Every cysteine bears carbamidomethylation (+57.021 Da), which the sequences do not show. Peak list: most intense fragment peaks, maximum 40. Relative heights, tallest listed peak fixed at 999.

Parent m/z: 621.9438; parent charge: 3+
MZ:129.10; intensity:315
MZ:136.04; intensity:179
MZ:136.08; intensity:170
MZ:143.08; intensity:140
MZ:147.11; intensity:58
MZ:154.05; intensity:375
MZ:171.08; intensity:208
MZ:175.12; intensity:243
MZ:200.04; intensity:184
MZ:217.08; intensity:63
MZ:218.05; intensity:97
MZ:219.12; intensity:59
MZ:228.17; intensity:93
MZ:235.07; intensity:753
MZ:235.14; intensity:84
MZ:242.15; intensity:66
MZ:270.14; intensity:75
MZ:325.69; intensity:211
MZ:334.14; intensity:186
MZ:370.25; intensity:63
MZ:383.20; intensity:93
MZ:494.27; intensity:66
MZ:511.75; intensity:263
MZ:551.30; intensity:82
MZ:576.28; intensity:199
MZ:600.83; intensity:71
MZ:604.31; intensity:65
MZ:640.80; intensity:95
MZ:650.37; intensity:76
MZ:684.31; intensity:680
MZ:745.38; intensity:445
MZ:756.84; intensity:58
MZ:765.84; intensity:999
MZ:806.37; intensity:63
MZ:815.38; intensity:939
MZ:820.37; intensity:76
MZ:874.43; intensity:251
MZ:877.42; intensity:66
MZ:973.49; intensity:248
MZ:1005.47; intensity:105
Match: SM[Oxidation]VYSEEGAEDRTFAR (99%)
PTMs: oxidation on M2; Precursor error: -0.5 ppm; Matched intensity: 66%; Source protein: Structural maintenance of chromosomes protein 1A (SMC1A, Q14683); Location: 81-96; Neutral mass: 1862.810 Da; Residues the ladder does not order: S1-M2, G8-E10, T13-A15
Peak annotations:
MZ:129.10; intensity:315; id:?
MZ:136.04; intensity:179; id:?
MZ:136.08; intensity:170; id:imm(Y)
MZ:143.08; intensity:140; id:?
MZ:147.11; intensity:58; id:?
MZ:154.05; intensity:375; id:?
MZ:171.08; intensity:208; id:b2-CH4SO
MZ:175.12; intensity:243; id:y1
MZ:200.04; intensity:184; id:?
MZ:217.08; intensity:63; id:internal SE
MZ:218.05; intensity:97; id:?
MZ:219.12; intensity:59; id:?
MZ:228.17; intensity:93; id:?
MZ:235.07; intensity:753; id:b2
MZ:235.14; intensity:84; id:?
MZ:242.15; intensity:66; id:?
MZ:270.14; intensity:75; id:b3-CH4SO
MZ:325.69; intensity:211; id:y5²⁺
MZ:334.14; intensity:186; id:b3
MZ:370.25; intensity:63; id:?
MZ:383.20; intensity:93; id:y6²⁺
MZ:494.27; intensity:66; id:y4
MZ:511.75; intensity:263; id:y9²⁺
MZ:551.30; intensity:82; id:?
MZ:576.28; intensity:199; id:y10²⁺
MZ:600.83; intensity:71; id:?
MZ:604.31; intensity:65; id:?
MZ:640.80; intensity:95; id:y11²⁺
MZ:650.37; intensity:76; id:y5
MZ:684.31; intensity:680; id:y12²⁺
MZ:745.38; intensity:445; id:?
MZ:756.84; intensity:58; id:y13-H2O²⁺
MZ:765.84; intensity:999; id:y13²⁺
MZ:806.37; intensity:63; id:y14-H2O²⁺
MZ:815.38; intensity:939; id:y14²⁺
MZ:820.37; intensity:76; id:?
MZ:874.43; intensity:251; id:?
MZ:877.42; intensity:66; id:y7-NH3
MZ:973.49; intensity:248; id:?
MZ:1005.47; intensity:105; id:y9-NH3

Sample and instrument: Species of origin: Homo sapiens. Sample details: clinical group: histologically normal; time: fetal; material: liver; extract: basic reversed-phase peptide fractionation; method: basic reversed-phase fractionation, LTQ Orbitrap Elite; fraction: 14. Fragmentation by HCD.